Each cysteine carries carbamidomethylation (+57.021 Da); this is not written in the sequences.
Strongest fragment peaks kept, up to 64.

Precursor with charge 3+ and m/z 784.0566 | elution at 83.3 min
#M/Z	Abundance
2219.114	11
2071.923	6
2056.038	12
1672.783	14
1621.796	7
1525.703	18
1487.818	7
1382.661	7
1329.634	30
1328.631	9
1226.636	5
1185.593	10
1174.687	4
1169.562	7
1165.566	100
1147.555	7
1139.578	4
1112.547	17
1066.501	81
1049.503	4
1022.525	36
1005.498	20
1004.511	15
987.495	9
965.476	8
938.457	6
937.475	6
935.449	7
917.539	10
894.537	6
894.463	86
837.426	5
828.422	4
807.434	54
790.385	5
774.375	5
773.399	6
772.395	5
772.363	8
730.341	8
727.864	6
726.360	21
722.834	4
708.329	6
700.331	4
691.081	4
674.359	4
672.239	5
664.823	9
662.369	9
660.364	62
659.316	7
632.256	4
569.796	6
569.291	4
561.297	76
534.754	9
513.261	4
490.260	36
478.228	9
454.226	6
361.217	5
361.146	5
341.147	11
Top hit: MYLRPEFEVYQSFVAESVR
Reliability: confident
Lower-ranked matches: none
Modifications: none
Theoretical neutral mass: 2349.1464 Da
Precursor mass error: +0.7 ppm
Intensity explained: 69%
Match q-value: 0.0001
Precursor neutral mass: 2349.148 Da
Peak labels:
mz,ion
361.217,y3+ +SVR
490.260,y4+ +E
561.297,y5+ +A
660.364,y6+ +V
807.434,y7+ +F
894.463,y8+ +S
1022.525,y9+ +Q
1185.593,y10+ +Y
2056.038,y17+
2219.114,y18+ +Y
790.385,b6+
1066.501,b8+ +FE
1165.566,b9+ +V
1328.631,b10+ +Y
664.823,b10++
772.363,b12++ +QS
1004.511,y9-H2O+
1005.498,y9-NH3+
1147.555,b9-H2O+
1525.703,b12-H2O+
1672.783,b13-H2O+
478.228,internal VYQS

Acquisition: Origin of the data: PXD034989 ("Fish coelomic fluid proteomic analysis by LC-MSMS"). The digestion used trypsin. MS/MS acquired on timsTOF Pro.